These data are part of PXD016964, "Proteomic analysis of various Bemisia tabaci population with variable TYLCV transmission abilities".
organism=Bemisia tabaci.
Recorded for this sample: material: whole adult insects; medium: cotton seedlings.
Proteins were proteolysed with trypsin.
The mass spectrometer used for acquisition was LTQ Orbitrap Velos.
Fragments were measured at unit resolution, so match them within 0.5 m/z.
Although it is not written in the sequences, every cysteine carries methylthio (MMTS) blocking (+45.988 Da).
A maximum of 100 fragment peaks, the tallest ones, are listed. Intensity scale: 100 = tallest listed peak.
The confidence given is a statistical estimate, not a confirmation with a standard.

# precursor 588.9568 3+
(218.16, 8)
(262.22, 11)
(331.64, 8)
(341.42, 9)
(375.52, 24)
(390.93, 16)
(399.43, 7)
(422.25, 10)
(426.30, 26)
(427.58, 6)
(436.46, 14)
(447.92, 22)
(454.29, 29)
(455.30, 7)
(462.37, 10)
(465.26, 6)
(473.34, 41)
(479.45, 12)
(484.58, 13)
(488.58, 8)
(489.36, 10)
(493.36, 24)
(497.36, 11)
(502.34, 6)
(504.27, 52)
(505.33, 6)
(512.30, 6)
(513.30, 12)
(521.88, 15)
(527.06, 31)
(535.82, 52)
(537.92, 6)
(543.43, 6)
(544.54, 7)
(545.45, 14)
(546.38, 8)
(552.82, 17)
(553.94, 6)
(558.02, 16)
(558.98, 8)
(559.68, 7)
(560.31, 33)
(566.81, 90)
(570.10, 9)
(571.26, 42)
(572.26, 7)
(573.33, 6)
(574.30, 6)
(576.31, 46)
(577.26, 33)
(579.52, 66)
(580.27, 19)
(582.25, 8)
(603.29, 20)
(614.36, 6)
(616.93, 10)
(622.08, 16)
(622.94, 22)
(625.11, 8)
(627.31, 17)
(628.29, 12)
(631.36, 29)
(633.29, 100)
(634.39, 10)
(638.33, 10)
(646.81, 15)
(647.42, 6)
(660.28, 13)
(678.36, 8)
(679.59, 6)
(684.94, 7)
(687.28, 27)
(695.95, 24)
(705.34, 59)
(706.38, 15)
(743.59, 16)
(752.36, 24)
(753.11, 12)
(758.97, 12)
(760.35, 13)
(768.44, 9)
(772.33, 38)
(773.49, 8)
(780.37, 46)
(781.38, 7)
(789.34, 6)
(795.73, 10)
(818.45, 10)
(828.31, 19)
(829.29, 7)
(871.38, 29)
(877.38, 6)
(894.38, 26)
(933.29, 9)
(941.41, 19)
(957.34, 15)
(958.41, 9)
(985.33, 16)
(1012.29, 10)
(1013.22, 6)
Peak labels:
262.22: y2 +SR
504.27: y4 +EL
633.29: y5 +E
780.37: y6 +F
894.38: y7 +N
447.92: y7 2+
497.36: y8 2+ +V
603.29: y10 2+ +PD
646.81: y11 2+ +S
473.34: b4
560.31: b5 +S
772.33: b7 +PD
871.38: b8 +V
436.46: b8 2+
493.36: b9 2+ +N
566.81: b10 2+ +F
631.36: b11 2+ +E
695.95: b12 2+ +E
752.36: b13 2+ +L
877.38: y7-NH3
505.33: y4 isotope
634.39: y5 isotope
773.49: b7 isotope
781.38: y6 isotope
Proposed sequence: KMNVSPDVNFEELSR - secure, 99%
Mods: none | Mass error: -1.5 ppm | Explained intensity: 38% | Cleavages seen: 9 of 14 | Protein match: AAA+ ATPase domain-containing protein (BEMITA_LOCUS1698, A0A9P0EZM2) | Position in protein: 362-376 | Observed mass: 1763.849 Da